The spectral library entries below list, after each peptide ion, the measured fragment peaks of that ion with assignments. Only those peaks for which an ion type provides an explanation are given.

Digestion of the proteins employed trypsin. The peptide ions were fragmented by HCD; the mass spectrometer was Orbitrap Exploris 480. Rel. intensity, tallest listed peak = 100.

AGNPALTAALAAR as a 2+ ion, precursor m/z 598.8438
101.072/8%[a2] 129.067/9%[b2] 141.104/11%[internal PA-CO] 158.093/5%[y1-NH3] 169.098/32%[internal PA] 175.120/20%[y1] 243.110/23%[b3] 282.184/15%[internal PAL]
283.142/6%[internal NPA] 317.194/8%[y3] 323.136/7%[b4-NH3] 394.175/22%[b5-NH3] 411.200/6%[b5] 430.282/12%[y4] 477.793/45%[y10(2+)] 501.318/27%[y5]
524.288/7%[b6] 572.355/46%[y6] 590.329/8%[precursor-NH3(2+)] 590.828/12%[precursor-NH3(2+) isotope] 673.404/100%[y7] 786.487/76%[y8] 857.528/29%[y9] 954.581/50%[y10]
ID confidence: 99%